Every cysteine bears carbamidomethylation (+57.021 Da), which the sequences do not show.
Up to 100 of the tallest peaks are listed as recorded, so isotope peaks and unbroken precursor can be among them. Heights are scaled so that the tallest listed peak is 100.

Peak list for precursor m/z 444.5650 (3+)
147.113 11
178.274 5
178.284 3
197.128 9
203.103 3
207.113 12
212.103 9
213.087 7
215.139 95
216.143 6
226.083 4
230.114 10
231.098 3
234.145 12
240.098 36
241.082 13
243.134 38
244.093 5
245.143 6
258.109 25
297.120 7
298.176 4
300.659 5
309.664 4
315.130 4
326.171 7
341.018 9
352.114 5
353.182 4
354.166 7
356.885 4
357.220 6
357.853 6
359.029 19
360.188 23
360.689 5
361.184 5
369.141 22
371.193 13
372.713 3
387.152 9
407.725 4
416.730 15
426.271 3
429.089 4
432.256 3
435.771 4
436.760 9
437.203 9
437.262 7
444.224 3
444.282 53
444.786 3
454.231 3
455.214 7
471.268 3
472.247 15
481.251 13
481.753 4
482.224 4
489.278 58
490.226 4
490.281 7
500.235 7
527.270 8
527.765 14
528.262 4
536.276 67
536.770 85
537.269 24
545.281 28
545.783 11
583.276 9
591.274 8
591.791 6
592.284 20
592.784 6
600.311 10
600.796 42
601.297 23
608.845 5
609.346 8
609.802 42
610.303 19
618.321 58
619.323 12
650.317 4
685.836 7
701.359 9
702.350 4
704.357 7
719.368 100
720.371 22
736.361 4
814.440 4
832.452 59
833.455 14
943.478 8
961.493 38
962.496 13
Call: LEQELTEGREK
Probability: 99%
PTMs: none
Molecular formula: C55H94N16O22
Calculated monoisotopic mass: 1330.6729 Da
Bond coverage: 9 of 10
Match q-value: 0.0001
From protein: Tripartite motif-containing protein 26 (TRIM26, Q12899)
Precursor neutral mass: 1330.673 Da
Residues the ladder does not order: R9-E10
Matched peaks: 147.113 y1 | 203.103 int. TE-CO | 213.087 int. TE-H2O | 215.139 a2 | 216.143 a2 isotope | 230.114 int. EQ-CO | 231.098 int. TE | 240.098 int. EQ-H2O | 243.134 b2 | 245.143 y4^2 | 258.109 int. EQ | 300.659 y5-H2O^2 | 309.664 y5^2 | 353.182 b3-H2O | 354.166 b3-NH3 | 360.188 y6^2 | 360.689 y6^2 isotope | 369.141 int. EQE-H2O | 371.193 b3 | 387.152 int. EQE | 407.725 y7-H2O^2 | 416.730 y7^2 | 432.256 y3 | 444.224 int. TEGR | 471.268 y4-H2O | 472.247 y4-NH3 | 481.251 y8^2 | 481.753 y8^2 isotope | 482.224 b4-H2O | 489.278 y4 | 490.281 y4 isotope | 500.235 b4 | 536.276 y9-H2O^2 | 536.770 y9-NH3^2 | 537.269 y9-NH3^2 isotope | 545.281 y9^2 | 545.783 y9^2 isotope | 600.311 y5-H2O | 600.796 y10-H2O^2 | 601.297 y10-H2O^2 isotope | 609.802 y10^2 | 610.303 y10^2 isotope | 618.321 y5 | 619.323 y5 isotope | 701.359 y6-H2O | 719.368 y6 | 720.371 y6 isotope | 814.440 y7-H2O | 832.452 y7 | 833.455 y7 isotope | 943.478 y8-H2O | 961.493 y8 | 962.496 y8 isotope

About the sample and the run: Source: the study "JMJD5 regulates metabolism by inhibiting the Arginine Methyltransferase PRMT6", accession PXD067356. The study covers Homo sapiens and Mus musculus. Digestion: trypsin. Instrument: Orbitrap Fusion Lumos, HCD.